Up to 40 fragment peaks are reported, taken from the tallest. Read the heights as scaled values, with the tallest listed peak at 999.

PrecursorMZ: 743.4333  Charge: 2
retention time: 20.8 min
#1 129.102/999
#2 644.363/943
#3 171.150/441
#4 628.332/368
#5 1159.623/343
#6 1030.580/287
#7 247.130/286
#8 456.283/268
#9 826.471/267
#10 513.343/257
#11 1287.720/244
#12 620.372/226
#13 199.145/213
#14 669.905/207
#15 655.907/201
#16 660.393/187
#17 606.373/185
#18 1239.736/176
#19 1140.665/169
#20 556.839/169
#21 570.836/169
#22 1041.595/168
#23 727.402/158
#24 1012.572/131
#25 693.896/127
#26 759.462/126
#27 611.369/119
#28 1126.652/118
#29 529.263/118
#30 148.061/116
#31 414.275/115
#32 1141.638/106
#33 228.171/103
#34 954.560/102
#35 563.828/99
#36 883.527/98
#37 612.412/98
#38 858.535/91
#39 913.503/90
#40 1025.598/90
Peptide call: VVKEGDVVKATLVE
Certainty: almost certain, 99%
Mods: none | Formula: C66H116N16O22 | Theoretical neutral mass: 1484.8450 Da | Bonds covered: 12 of 13 | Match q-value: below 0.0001 | Protein match: Large ribosomal subunit protein eL31 (rpl31e, Q6M155) | Location: 70-83 | Neutral mass: 1484.852 Da
Peak labels: 148.06 y1 | 171.15 a2 | 199.15 b2 | 228.17 int(VK) | 247.13 y2 | 414.28 int(KATL) | 456.28 b4 | 563.83 b11 2+ | 611.37 b12-H2O 2+ | 620.37 b12 2+ | 628.33 b6 | 644.36 y12 2+ | 660.39 y6 | 669.91 b13 2+ | 693.90 y13 2+ | 727.40 b7 | 759.46 y7 | 826.47 b8 | 858.54 y8 | 954.56 b9 | 1012.57 y10-H2O | 1025.60 b10 | 1030.58 y10 | 1126.65 b11 | 1159.62 y11 | 1239.74 b12 | 1287.72 y12

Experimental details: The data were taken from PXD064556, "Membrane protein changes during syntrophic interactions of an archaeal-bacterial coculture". The study's record names Nitratidesulfovibrio vulgaris str. Hildenborough and Methanococcus maripaludis S2. The sample: treatment: monoculture; material: whole cells; medium: CCMA medium, anaerobic, 37 °C; time: stationary phase. The protein sample was treated with trypsin for digestion. Instrument used: Orbitrap Exploris 480. Fragmentation used: HCD.